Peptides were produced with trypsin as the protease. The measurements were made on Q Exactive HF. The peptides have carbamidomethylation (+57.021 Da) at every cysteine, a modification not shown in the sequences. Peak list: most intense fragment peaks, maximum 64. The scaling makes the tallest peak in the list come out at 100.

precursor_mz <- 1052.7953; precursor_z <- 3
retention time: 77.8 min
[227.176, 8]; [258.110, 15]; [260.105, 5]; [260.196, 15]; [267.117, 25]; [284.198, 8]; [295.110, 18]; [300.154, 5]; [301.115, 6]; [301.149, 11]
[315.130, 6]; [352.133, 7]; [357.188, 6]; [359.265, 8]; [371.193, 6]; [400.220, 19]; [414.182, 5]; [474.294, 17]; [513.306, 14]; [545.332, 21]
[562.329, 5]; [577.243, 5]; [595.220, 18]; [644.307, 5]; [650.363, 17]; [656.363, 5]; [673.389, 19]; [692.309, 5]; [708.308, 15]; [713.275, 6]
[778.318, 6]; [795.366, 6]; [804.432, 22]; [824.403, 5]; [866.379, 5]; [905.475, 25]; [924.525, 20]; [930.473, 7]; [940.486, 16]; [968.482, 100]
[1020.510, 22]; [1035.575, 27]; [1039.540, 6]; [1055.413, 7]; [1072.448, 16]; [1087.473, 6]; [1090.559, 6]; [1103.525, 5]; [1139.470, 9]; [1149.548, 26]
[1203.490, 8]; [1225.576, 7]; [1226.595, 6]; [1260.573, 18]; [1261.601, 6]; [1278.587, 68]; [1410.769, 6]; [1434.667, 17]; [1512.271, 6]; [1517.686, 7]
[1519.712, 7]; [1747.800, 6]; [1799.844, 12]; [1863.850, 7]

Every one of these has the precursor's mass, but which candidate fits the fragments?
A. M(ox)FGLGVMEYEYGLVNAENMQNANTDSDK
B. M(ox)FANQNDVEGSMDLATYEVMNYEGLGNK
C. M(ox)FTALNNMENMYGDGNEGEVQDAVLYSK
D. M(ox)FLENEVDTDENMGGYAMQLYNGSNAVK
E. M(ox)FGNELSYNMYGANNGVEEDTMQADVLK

E. b and y ions matched to peaks: 2 for A, 2 for B, 1 for C, 2 for D and 17 for E.

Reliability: 0.99
Matched peaks: 260.105 MQ internal, 260.196 y2, 267.117 a2, 295.110 b2, 301.115 GNE internal, 315.130 QAD internal, 352.133 b3, 359.265 y3, 474.294 y4, 545.332 y5, 595.220 b5, 644.307 b6-64, 656.363 y6-17, 673.389 y6, 708.308 b6, 778.318 b7-17, 804.432 y7, 905.475 y8, 1020.510 y9, 1055.413 b9-17, 1072.448 b9, 1149.548 y10, 1203.490 b10, 1260.573 y11-18, 1278.587 y11, 1434.667 y13